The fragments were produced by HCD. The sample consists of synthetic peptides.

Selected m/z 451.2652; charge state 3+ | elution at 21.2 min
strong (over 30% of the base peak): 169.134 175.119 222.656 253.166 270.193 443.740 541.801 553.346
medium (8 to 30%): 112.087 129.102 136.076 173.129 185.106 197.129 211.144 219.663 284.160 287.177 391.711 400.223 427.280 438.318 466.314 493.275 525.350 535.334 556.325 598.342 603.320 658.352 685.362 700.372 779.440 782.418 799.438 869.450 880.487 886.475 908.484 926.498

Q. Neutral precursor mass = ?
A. It is 1350.774 Da, since (m/z − 1.00728) × 3 gives that value.

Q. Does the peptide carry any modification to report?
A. No modification to report.

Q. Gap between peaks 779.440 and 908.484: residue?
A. The peaks are 129.044 apart, matching glutamate (E) with residue mass 129.043.

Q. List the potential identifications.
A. LRPVSPEEIRR
P(correct): 99%

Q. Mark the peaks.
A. 112.087: immonium R-NH3 | 169.134: internal-PV-CO | 175.119: y1 | 197.129: internal-PV | 222.656: y3^2 | 253.166: b2-NH3 | 270.193: b2 | 284.160: internal-PVS | 287.177: y4^2 | 391.711: y6-NH3^2 | 400.223: y6^2 | 427.280: y3-NH3 | 438.318: a4 | 443.740: y7^2 | 466.314: b4 | 493.275: y8^2 | 525.350: a5 | 535.334: b5-H2O | 541.801: y9^2 | 553.346: b5 | 556.325: y4-NH3 | 685.362: y5-NH3 | 779.440: b7 | 782.418: y6-NH3 | 799.438: y6 | 869.450: y7-NH3 | 880.487: a8 | 886.475: y7 | 908.484: b8